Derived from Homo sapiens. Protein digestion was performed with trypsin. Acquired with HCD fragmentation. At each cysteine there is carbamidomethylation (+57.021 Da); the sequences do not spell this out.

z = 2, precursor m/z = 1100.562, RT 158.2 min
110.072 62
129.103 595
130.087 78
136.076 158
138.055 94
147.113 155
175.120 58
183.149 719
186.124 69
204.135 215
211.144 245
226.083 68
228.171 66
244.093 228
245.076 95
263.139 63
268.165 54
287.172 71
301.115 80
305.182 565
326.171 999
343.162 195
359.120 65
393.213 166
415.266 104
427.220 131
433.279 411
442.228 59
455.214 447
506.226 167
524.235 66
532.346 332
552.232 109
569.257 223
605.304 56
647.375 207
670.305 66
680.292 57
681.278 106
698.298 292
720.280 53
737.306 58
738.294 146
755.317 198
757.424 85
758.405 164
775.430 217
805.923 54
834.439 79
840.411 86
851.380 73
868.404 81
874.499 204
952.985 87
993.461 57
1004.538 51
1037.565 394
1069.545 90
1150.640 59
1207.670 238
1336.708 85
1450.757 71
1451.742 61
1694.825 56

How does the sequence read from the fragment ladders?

At charge 2+, a precursor m/z of 1100.562 gives a neutral mass of 2199.109 Da.

The y ladder begins at 19.018 (water plus a proton) and is read from the C-terminus:
y1 147.113: +128.095 = K
y2 204.135: +57.022 = G
y3 305.182: +101.047 = T
y4 433.279: +128.097 = K
y5 532.346: +99.067 = V
y6 647.375: +115.029 = D
y7 775.430: +128.055 = Q
y8 874.499: +99.069 = V
y9 1037.565: +163.066 = Y
y10 1150.640: +113.075 = L/I
y11 1207.670: +57.030 = G
y12 1336.708: +129.038 = E
y13 1450.757: +114.049 = N
y15 1694.825: +244.068 = a mass that would fit D + E
Remaining mass between the last y ion and MH+: 505.29 = a gap (residues unknown)

b series read N-terminus first; origin at a proton (1.007):
b? 393.213: +392.206 = a gap (residues unknown)
b? 993.461: +600.248 = a gap (residues unknown)

Joining the ladders at b 393.213 and y 1694.825: 113.09 = L/I

From these steps alone: [392.206]L[244.068]NEGLYVQDVKTGK. L is written for L/I.

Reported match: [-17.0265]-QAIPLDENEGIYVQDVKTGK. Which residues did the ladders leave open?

[-17.0265]-QAIP weighs 392.206, for the gap of 392.206.
DE weighs 244.070, for the gap of 244.068.
Peptide mass: 2199.106 Da (calculated).

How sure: near certain
Identified fragments: 129.103: y1-H2O | 130.087: y1-NH3 | 136.076: Imm-Y | 147.113: y1 | 186.124: y2-H2O | 204.135: y2 | 268.165: a3 | 287.172: y3-H2O | 301.115: int(NEG) | 305.182: y3 | 326.171: int(PLD) | 343.162: int(VQD) | 359.120: int(DEN) | 393.213: b4 | 415.266: y4-H2O | 433.279: y4 | 442.228: int(VQDV) | 455.214: int(PLDE) | 506.226: int(YVQD) | 532.346: y5 | 569.257: int(PLDEN) | 647.375: y6 | 698.298: int(PLDENE) | 757.424: y7-H2O | 758.405: y7-NH3 | 775.430: y7 | 874.499: y8 | 952.985: y17++ | 993.461: b9 | 1037.565: y9 | 1150.640: y10 | 1207.670: y11 | 1336.708: y12 | 1450.757: y13 | 1694.825: y15